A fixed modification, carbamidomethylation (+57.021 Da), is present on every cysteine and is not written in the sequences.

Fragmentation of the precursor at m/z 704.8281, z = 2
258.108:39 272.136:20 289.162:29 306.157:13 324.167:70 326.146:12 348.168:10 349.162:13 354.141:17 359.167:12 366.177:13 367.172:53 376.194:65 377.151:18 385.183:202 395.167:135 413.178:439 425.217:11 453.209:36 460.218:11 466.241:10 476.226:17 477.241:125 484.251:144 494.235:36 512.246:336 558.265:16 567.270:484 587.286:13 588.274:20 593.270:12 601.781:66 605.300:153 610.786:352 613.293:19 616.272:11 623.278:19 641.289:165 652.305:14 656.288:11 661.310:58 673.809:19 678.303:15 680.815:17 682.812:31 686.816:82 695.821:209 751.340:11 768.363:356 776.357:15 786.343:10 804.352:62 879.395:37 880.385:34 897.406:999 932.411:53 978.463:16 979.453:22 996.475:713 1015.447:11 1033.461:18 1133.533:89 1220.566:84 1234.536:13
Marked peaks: 289.162 = y2, 376.194 = y3, 477.241 = y4, 605.300 = y5, 768.363 = y6, 897.406 = y7, 996.475 = y8, 1133.533 = y9, 567.270 = y9++, 1220.566 = y10, 610.786 = y10++, 661.310 = y11++, 413.178 = b4, 512.246 = b5, 641.289 = b6, 804.352 = b7, 932.411 = b8, 1033.461 = b9, 1234.536 = b11, 272.136 = y2-NH3, 359.167 = y3-NH3, 460.218 = y4-NH3, 587.286 = y5-H2O, 588.274 = y5-NH3, 751.340 = y6-NH3, 879.395 = y7-H2O, 880.385 = y7-NH3, 978.463 = y8-H2O, 979.453 = y8-NH3, 558.265 = y9-H2O++, 601.781 = y10-H2O++, 652.305 = y11-H2O++, 258.108 = b3-H2O, 395.167 = b4-H2O, 494.235 = b5-H2O, 623.278 = b6-H2O, 786.343 = b7-H2O, 1015.447 = b9-H2O, 385.183 = a4, 484.251 = a5, 613.293 = a6, 776.357 = a7, 695.821 = p-H2O++, 306.157 = internal-SHV-H2O, 324.167 = internal-SHV, 326.146 = internal-TSH, 348.168 = internal-HVE-H2O, 366.177 = internal-HVE, 425.217 = internal-TSHV, 453.209 = internal-SHVE
Peptide: STSHVEYQTSNR - firm, 99%
Mods: none | Formula: C57H89N19O23 | Calculated mass: 1407.6379 Da | Precursor mass error: +2.7 ppm | Bonds covered: 11 of 11 | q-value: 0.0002 | Measured neutral mass: 1407.642 Da | Order taken from the database: none

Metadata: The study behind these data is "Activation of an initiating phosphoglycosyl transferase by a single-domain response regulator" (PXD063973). Sample from Myxococcus xanthus DK 1622. The sample: strain: DK1622 background; material: cells. Peptides were produced with trypsin as the protease. Spectra from Orbitrap Exploris 480, fragmentation method HCD.